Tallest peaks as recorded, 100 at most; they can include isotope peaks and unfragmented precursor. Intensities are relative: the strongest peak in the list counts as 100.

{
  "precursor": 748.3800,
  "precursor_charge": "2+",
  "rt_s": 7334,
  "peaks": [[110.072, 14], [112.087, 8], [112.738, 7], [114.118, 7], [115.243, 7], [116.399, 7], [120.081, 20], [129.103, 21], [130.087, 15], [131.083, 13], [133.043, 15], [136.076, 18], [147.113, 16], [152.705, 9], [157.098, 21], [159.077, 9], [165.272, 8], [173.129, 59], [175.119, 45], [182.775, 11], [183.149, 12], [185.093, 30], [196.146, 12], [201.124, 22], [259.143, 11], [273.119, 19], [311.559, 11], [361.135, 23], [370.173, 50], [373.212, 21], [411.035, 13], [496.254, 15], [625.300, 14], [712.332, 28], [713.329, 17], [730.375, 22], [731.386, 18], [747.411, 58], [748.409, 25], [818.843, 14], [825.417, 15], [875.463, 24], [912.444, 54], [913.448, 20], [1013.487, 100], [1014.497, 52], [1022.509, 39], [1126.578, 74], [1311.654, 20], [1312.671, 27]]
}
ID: PSGQLTSLSEYASR - 90%
Mods: none
Elemental formula: C63H102N18O24
Calculated mass: 1494.7314 Da
Protein: Heat shock protein 75 kDa, mitochondrial (TRAP1, Q12931)
Taxon: Homo sapiens
Measured neutral mass: 1494.745 Da
Fragment matches: y9 at 1013.487; y10 at 1126.578; int. SL-28 at 173.129; y8 at 912.444; y9 13C at 1014.497; b4 at 370.173; y1 at 175.119; b2 at 185.093; y6 at 712.332; int. SL at 201.124; a2 at 157.098; y8 13C at 913.448; y12 at 1311.654; int. SGQ at 273.119; imm. Y at 136.076; y4 at 496.254; y7 at 825.417; y5 at 625.300; int. AS-28 at 131.083; int. AS at 159.077; imm. R-17 at 112.087

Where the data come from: The sample was taken from Homo sapiens. Conditions of this sample: strain: HEK293T; material: cells; method: Q Exactive, data-dependent MS/MS. The data were collected using HCD fragmentation.